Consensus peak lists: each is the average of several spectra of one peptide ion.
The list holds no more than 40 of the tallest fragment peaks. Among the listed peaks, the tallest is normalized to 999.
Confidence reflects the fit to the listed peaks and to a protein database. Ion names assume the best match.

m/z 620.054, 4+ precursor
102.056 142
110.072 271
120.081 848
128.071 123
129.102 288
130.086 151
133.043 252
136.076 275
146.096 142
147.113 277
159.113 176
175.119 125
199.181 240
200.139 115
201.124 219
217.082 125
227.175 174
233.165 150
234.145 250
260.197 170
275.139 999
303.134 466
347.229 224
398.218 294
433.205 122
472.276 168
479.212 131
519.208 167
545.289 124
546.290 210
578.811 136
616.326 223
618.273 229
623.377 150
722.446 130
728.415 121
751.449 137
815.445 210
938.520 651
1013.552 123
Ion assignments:
147.113	y1 +K
260.197	y2 +L
728.415	y6
815.445	y7 +S
578.811	y10 2+ +NNL
398.218	b3 +FIH
545.289	b4 +F
616.326	b5 +A
129.102	y1-H2O
130.086	y1-NH3
751.449	y7-CH4SO
233.165	a2
102.056	immonium E
110.072	immonium H
120.081	immonium F
133.043	immonium C(cam)
Likeliest peptide: FIHFAC[+57.0215]TSEDINNLSHALM[+15.9949]LK
Match probability: 0.90
Elemental formula: C109H169N29O33S2
Source protein: Adenylosuccinate lyase (purB, P0AB89)
Species: Escherichia coli
Order taken from the database: F1-H3, C6-I11, N12-L14, H16-M19

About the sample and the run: Biological source: Escherichia coli. Peptide fragmentation: HCD.